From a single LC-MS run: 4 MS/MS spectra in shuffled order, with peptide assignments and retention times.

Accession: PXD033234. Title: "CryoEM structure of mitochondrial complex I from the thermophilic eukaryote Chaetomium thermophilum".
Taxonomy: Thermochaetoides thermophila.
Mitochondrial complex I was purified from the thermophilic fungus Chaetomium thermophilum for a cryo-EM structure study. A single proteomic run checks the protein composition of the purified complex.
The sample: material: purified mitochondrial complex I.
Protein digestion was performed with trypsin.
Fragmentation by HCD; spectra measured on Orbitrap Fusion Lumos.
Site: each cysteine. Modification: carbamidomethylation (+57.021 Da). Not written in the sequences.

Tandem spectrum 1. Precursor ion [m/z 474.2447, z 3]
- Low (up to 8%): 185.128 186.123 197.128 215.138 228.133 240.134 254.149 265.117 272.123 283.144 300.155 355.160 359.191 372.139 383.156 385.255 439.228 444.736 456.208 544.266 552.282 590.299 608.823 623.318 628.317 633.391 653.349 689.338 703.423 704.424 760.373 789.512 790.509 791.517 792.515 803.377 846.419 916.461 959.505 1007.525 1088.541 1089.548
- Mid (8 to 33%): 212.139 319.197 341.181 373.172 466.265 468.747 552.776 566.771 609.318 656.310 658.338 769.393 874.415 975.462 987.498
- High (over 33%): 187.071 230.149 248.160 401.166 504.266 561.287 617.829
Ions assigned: AL internal at 185.128, b2 at 187.071, LN internal at 228.133, y2-H2O at 230.149, y2 at 248.160, b3 at 300.155, y3 at 319.197, y4 at 466.265, y8^2+ at 468.747, y9^2+ at 504.266, y10-H2O^2+ at 552.282, y10-NH3^2+ at 552.776, y10^2+ at 561.287, y11-H2O^2+ at 608.823, y11-NH3^2+ at 609.318, y11^2+ at 617.829, y12^2+ at 653.349, y9 at 1007.525
Plausible peptides:
#1 DALNAARNEFATK, probability 0.99
RT (min): 31.5

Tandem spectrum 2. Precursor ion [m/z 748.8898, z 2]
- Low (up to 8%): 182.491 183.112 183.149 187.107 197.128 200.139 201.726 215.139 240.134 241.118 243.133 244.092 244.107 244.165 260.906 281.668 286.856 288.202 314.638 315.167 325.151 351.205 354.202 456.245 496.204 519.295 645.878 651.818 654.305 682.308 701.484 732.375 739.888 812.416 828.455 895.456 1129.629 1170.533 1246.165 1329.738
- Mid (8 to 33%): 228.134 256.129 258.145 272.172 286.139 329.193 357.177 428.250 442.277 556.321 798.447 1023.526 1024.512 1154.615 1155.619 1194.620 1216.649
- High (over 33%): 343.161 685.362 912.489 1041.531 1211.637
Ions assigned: NI-CO internal at 200.139, IE-CO internal at 215.139, NI internal at 228.134, IE internal at 243.133, EN internal at 244.092, a3 at 258.145, y2 at 272.172, b3 at 286.139, a4 at 315.167, b4-H2O at 325.151, y3 at 329.193, b4 at 343.161, IEN internal at 357.177, a5 at 428.250, y4 at 442.277, b5 at 456.245, y5 at 556.321, b7-NH3 at 682.308, y6 at 685.362, prec-H2O^2+ at 739.888, y7 at 798.447, b8 at 812.416, y8-NH3 at 895.456, y8 at 912.489, y9-H2O at 1023.526, y9-NH3 at 1024.512, y9 at 1041.531, y10 at 1154.615, y10 M+1 at 1155.619, y11-NH3 at 1194.620, y11 at 1211.637
Plausible peptides:
#1 DGIGIENIENLGPR, probability 0.99
RT (min): 43.7

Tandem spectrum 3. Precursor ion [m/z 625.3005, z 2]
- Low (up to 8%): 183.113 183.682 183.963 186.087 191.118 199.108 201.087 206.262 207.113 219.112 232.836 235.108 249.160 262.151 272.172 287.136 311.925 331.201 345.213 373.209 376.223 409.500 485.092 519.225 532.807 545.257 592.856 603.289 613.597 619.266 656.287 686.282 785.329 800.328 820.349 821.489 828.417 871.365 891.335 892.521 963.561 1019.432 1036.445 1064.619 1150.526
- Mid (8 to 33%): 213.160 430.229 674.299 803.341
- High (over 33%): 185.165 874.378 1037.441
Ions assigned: a2 at 185.165, AE internal at 201.087, YA-CO internal at 207.113, b2 at 213.160, YA internal at 235.108, y3 at 373.209, b3 at 376.223, y4 at 430.229, y9^2+ at 519.225, y5 at 545.257, y6-H2O at 656.287, y6 at 674.299, y7-H2O at 785.329, y7 at 803.341, y8 at 874.378, y9-H2O at 1019.432, y9 at 1037.441, y10 at 1150.526
Plausible peptides:
#1 VIYAEEDGPEK, probability 0.99
Probably co-isolated: GQTAASLQAFKK (2+), giving b2 at 186.087, b3 at 287.136, y7 at 821.489, b9 at 828.417, y8 at 892.521, y9 at 963.561
RT (min): 26.6

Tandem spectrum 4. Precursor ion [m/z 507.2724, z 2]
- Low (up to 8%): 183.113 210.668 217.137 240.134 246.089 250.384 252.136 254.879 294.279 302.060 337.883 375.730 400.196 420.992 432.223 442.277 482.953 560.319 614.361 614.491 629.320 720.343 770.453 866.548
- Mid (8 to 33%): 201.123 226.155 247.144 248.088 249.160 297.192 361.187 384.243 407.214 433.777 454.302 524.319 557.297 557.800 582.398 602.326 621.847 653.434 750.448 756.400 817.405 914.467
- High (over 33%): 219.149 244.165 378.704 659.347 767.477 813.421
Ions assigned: b2-H2O at 183.113, b2 at 201.123, b3-H2O at 240.134, y7^2+ at 378.704, y8^2+ at 407.214, y5 at 602.326, y6 at 659.347, y7 at 756.400, y8 at 813.421, y9 at 914.467
Plausible peptides:
#1 VTGPGGELQR, probability 0.99
RT (min): 25.0